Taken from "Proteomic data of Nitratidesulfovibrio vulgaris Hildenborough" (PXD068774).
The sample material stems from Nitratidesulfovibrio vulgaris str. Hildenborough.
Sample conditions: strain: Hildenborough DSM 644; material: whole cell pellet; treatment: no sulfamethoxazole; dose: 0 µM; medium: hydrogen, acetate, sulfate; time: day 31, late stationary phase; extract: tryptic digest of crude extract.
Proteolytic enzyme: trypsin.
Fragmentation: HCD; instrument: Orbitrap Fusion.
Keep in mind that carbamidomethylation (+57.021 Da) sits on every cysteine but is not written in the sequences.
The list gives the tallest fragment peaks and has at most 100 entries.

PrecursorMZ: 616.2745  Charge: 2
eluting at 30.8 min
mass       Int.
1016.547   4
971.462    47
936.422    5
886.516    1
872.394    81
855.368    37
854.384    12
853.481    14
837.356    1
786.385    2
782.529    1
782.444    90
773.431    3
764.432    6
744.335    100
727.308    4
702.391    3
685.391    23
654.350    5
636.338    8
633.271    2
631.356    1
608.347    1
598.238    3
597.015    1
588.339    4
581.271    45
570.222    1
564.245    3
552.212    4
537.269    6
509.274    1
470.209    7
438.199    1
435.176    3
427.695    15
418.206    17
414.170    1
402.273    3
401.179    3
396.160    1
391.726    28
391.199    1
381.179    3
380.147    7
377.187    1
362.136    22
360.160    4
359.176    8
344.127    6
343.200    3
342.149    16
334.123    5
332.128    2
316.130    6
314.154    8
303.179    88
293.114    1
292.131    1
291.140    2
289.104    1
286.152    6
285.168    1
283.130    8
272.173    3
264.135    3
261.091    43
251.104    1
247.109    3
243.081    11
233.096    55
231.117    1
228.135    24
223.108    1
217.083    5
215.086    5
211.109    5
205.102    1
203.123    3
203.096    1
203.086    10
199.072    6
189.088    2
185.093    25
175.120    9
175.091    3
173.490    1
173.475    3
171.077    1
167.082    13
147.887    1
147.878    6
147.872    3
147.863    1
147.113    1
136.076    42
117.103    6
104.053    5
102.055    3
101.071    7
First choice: EMVQYYDQR, confident, 99%
Elemental formula: C53H78N14O18S
Calculated mass: 1230.5339 Da
Share of listed intensity explained: 63%
Source protein: Polyribonucleotide nucleotidyltransferase (pnp, Q72ER6)
Taxon: Nitratidesulfovibrio vulgaris
Neutral mass: 1230.534 Da
Order not shown by the fragments: E1-M2
Peak assignments:
175.120: y1 +R
303.179: y2 +Q
418.206: y3 +D
581.271: y4 +Y
291.140: y4(2+)
744.335: y5 +Y
872.394: y6 +Q
971.462: y7 +V
261.091: b2 +EM
360.160: b3 +V
285.168: y2-18
286.152: y2-17
401.179: y3-17
564.245: y4-17
727.308: y5-17
854.384: y6-18
855.368: y6-17
427.695: y6-18(2+)
243.081: b2-18
342.149: b3-18
470.209: b4-18
633.271: b5-18
102.055: a1
233.096: a2
203.123: internal-MV-28
228.135: internal-VQ
231.117: internal-MV
264.135: internal-QY-28
292.131: internal-QY
359.176: internal-MVQ
391.199: internal-VQY
570.222: internal-QYYD
101.071: imm Q
104.053: imm M
136.076: imm Y
Likely co-fragmented peptide: ESYAPPGEGVVK (2+), giving y1 147.113, b2 217.083, b3 380.147, y4 402.273, y6 588.339, y7 685.391, y8 782.444, y9 853.481, y10 1016.547